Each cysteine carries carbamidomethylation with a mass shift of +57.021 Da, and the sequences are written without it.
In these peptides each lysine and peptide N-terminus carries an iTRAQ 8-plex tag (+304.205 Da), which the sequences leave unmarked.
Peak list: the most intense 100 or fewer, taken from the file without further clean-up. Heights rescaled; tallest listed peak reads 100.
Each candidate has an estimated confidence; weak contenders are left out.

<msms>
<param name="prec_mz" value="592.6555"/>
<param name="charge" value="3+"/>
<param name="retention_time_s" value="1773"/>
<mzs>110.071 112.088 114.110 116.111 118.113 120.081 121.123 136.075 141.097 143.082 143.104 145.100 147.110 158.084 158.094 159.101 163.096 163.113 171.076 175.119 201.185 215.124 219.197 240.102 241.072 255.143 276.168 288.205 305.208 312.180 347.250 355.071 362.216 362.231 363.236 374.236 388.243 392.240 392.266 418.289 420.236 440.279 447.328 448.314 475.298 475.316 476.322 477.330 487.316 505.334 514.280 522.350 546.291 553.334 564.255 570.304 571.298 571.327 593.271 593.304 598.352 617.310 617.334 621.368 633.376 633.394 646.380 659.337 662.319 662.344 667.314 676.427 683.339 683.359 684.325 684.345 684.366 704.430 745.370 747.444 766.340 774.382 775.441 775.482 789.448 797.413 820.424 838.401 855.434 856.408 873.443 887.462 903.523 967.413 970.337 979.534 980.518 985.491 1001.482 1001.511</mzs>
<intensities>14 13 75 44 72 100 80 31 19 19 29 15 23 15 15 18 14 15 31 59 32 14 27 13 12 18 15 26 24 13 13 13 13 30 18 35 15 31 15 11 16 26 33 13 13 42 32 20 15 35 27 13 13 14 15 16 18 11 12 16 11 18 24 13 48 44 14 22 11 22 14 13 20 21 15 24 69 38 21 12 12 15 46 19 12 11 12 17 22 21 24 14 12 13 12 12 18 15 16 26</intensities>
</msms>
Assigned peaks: imm(R-NH3) (112.09), tag reporter (114.11), tag reporter (116.11), tag reporter (118.11), y1-NH3 (158.09), y1 (175.12), y2 (288.21), b1 (392.24), b2-H2O (487.32), b2 (505.33), y4 (546.29), y5 (617.33), b3 (633.39), y12-NH3++ (684.35), b4 (704.43), y6 (745.37), y7-H2O (855.43), y7-NH3 (856.41), y7 (873.44), b6 (903.52), y8 (1001.51)
Leading candidate: SLQAAQQQAEELR
How sure: secure, 99%
Alternatives: none in contention
Calculated mass: 1774.9480 Da | Mass error: -1.9 ppm | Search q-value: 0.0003

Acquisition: Sample origin: Felis catus. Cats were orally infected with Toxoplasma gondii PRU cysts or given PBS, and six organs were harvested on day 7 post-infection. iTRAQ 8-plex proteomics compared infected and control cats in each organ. The sample: time: 7 days post-infection. Proteins were subjected to digestion with trypsin. The measurements were made on TripleTOF 5600.